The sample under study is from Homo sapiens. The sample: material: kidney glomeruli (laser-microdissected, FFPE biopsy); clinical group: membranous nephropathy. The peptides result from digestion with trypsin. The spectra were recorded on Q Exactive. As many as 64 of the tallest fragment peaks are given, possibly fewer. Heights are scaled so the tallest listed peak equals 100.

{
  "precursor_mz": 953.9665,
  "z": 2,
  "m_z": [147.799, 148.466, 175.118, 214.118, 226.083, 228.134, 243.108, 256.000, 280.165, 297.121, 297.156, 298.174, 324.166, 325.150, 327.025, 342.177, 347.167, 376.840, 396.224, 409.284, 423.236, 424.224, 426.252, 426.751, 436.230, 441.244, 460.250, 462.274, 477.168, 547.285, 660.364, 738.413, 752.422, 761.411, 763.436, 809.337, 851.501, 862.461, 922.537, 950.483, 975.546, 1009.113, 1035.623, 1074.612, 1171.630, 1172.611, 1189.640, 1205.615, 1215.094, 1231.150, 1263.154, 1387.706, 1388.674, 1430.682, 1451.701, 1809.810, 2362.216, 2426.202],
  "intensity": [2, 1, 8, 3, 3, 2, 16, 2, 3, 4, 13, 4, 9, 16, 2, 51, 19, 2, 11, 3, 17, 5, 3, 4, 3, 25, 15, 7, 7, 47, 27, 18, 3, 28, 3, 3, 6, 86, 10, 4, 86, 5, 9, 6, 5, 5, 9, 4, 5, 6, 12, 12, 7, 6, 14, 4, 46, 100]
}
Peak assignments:
m/z 175.118: y1
m/z 347.167: y3
m/z 460.250: y4
m/z 547.285: y5
m/z 660.364: y6
m/z 761.411: y7
m/z 862.461: y8
m/z 975.546: y9
m/z 1074.612: y10
m/z 1171.630: y11-18
m/z 1172.611: y11-17
m/z 1189.640: y11
Plausible peptides:
- LGSDVDMDVLTTLSLGDR (0.90)
Elemental formula: C79H135N21O31S
Theoretical neutral mass: 1905.9354 Da
Precursor mass error: -8.9 ppm
Matched intensity: 41%
Source protein: Collagen alpha-2(VI) chain (COL6A2, P12110)
Location: 976-993
Taxon: Homo sapiens
Measured neutral mass: 1905.918 Da
Order not shown by the fragments: L1-M7, G16-D17